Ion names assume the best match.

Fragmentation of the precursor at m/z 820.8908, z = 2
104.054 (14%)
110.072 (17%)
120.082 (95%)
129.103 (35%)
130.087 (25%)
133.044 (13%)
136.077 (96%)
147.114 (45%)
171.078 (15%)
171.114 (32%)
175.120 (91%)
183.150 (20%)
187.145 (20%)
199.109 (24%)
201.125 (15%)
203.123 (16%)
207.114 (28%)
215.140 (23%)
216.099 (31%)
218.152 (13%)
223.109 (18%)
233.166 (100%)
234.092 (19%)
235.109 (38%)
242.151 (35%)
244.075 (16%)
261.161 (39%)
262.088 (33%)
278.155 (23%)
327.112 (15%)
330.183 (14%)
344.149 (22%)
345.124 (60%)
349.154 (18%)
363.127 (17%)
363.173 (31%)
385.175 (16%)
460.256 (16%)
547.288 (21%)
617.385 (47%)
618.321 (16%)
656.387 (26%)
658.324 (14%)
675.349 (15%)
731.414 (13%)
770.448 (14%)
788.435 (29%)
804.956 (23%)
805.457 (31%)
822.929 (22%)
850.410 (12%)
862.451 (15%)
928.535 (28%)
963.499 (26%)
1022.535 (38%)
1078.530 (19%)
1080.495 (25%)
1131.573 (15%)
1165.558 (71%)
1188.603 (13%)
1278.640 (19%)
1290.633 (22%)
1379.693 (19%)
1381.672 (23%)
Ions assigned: y_1+ 175.120, y_4+ 460.256, y_6+ 618.321, y_7+ 731.414, y_8+ 862.451, y_9+ 963.499, y_10+ 1078.530, y_11+ 1165.558, y_12+ 1278.640, y_13+ 1379.693, b_2+ 262.088, b_2-H2O+ 244.075, b_3-H2O+ 345.124, a_1+ 133.044, a_2+ 234.092, internal AAV 242.151, imm(M) 104.054
Suggested sequence: C(+57.02)TTISDTMISAAVDR
Probability: 0.99
Elemental formula: C65H113N19O26S2 | Bonds covered: 10 of 14 | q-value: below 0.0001 | Protein match: malate dehydrogenase (oxaloacetate-decarboxylating) (MAE1, Q5A4M2) | Protein's organism: Candida albicans | Order taken from the database: C1-T2, S10-A11, A12-D14

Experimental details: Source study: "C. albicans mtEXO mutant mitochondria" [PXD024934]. The sample was sourced from Candida albicans. Recorded for this sample: material: isolated mitochondria; extract: FASP trypsin digest. The peptides come from proteins digested with trypsin. Instrument: LTQ Orbitrap Elite (fragmentation by HCD).